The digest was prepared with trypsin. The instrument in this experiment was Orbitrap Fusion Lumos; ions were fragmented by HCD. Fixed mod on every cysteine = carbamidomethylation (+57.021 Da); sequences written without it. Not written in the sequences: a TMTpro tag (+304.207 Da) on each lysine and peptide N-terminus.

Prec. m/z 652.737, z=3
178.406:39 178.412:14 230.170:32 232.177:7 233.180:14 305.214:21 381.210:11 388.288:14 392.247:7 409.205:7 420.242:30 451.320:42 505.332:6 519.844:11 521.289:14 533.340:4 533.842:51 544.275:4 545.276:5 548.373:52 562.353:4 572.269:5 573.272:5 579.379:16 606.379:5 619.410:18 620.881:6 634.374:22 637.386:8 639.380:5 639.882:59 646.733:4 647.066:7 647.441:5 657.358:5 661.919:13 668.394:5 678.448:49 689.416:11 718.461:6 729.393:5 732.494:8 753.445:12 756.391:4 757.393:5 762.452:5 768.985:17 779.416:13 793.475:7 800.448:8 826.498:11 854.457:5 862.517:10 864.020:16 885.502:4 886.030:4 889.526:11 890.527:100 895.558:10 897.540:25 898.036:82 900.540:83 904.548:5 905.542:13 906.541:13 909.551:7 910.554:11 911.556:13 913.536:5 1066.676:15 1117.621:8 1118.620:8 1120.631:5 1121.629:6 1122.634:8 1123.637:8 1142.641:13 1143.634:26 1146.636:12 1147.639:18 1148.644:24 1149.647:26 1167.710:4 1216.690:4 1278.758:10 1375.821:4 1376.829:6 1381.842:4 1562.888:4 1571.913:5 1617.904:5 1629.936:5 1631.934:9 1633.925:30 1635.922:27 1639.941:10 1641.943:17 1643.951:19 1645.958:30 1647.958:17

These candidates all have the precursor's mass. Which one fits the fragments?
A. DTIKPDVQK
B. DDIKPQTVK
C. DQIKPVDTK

Candidate A: DTIKPDVQK.

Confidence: 99%
What each peak is: 305.21: whole tag, 392.25: a1, 420.24: b1, 451.32: y1, 521.29: b2, 533.84: b4^2+, 562.35: y2-NH3, 579.38: y2, 606.38: a3, 634.37: b3, 639.88: b6^2+, 646.73: p-H2O^3+, 647.07: p-NH3^3+, 647.44: TIK internal, 661.92: y6^2+, 678.45: y3, 689.42: b7^2+, 718.46: y7^2+, 753.45: b8^2+, 768.99: y8^2+, 793.48: y4, 890.53: y5, 1066.68: b4, 1278.76: b6